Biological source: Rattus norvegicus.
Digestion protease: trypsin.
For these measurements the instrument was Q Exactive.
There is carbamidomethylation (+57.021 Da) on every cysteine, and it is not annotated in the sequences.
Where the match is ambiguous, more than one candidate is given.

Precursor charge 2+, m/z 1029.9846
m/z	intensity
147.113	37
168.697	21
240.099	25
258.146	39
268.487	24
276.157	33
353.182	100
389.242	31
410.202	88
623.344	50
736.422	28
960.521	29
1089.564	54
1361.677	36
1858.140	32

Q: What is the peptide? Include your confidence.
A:
1. (-17.03)-QQLGSDSGDVESHLSFLEK [near certain]

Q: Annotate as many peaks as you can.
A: 147.113: y1+, 240.099: b2+, 258.146: y2-H2O+, 276.157: y2+, 353.182: b3+, 389.242: y3+, 410.202: b4+, 623.344: y5+, 736.422: y6+, 960.521: y8+, 1089.564: y9+